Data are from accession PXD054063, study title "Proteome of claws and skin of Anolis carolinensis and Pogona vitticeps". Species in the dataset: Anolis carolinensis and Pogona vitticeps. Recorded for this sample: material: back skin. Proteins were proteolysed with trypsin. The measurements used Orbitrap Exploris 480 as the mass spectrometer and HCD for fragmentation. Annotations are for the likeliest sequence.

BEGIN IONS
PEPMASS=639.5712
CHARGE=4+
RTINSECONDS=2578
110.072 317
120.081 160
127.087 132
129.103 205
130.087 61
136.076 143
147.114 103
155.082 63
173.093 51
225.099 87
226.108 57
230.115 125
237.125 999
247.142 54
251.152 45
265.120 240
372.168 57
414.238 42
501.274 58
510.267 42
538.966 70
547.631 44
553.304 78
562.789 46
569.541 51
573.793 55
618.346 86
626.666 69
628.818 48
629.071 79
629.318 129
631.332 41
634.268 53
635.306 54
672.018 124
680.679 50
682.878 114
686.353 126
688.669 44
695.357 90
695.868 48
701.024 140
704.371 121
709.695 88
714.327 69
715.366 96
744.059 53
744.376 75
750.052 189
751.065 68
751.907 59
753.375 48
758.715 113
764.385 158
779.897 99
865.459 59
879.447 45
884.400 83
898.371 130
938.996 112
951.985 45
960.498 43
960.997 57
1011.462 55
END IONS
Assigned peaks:
147.114  y1 +K
704.371  y12++
553.304  y14+++ +LH
960.498  y16++ +FD
686.353  y17+++ +H
715.366  y18+++ +S
764.385  y19+++ +F
265.120  b2 +TY
898.371  b7
1011.462  b8 +L
129.103  y1-H2O
130.087  y1-NH3
695.868  y12-NH3++
951.985  y16-NH3++
237.125  a2
635.306  p-NH3++++
225.099  internal SH
251.152  internal LH
372.168  internal FSH
110.072  H immonium
120.081  F immonium
136.076  Y immonium
960.997  y16++ M+1
Leading candidate: TYFSHFDLHENSPQIRAHGK(+43.01)K (0.25) / anything else (0.75)
Neutral mass: 2554.256 Da